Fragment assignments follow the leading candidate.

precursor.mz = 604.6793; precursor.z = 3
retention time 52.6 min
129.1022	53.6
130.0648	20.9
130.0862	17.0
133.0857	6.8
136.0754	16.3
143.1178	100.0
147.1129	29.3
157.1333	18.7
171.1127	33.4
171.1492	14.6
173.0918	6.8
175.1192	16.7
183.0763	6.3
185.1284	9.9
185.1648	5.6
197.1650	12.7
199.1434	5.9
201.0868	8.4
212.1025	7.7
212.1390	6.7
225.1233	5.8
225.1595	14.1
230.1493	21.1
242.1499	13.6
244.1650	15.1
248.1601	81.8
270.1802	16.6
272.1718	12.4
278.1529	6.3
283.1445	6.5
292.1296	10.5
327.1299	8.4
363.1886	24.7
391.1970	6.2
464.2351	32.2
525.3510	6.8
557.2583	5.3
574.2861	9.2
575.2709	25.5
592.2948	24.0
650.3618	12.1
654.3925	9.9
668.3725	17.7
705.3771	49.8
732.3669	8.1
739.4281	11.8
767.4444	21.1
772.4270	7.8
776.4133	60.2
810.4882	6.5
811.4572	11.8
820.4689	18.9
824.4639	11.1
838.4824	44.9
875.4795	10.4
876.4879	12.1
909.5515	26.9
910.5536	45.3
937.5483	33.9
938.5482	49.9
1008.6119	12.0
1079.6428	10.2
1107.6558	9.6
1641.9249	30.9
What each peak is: y(1)-H2O at 129.10, y(1)-NH3 at 130.09, a(2) at 143.12, y(1) at 147.11, AL-CO internal at 157.13, b(2) at 171.11, VV-CO internal at 171.15, y(3)-H2O^2 at 173.09, AL internal at 185.13, VV internal at 199.14, y(2)-H2O at 230.15, LQ internal at 242.15, y(2) at 248.16, b(3) at 270.18, y(3) at 363.19, y(4) at 464.24, b(5) at 525.35, y(5)-H2O at 574.29, y(5)-NH3 at 575.27, y(5) at 592.29, b(6) at 654.39, y(6) at 705.38, y(7) at 776.41, a(8) at 810.49, b(8)-H2O at 820.47, b(16)-H2O^2 at 824.46, b(8) at 838.48, y(8) at 875.48, a(9) at 909.55, b(9) at 937.55, b(11) at 1107.66, y(15) at 1641.92
Rank 1: GIVVREPSVVALQTDTK
Reliability: 0.99
Modifications: none
Precursor error: +0.4 ppm
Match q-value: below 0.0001
Protein match: Cell shape-determining protein MreB (mreB, A0A0B6ALH1)
Location: 26-42
Residues the ladder does not order: G1-I2, V4-R5, P7-S8

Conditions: Derived from Priestia megaterium NBRC 15308 = ATCC 14581. Experimental condition: strain: NBRC 15308 (ATCC 14581). Digested with trypsin. The mass spectrometer used for acquisition was Q Exactive.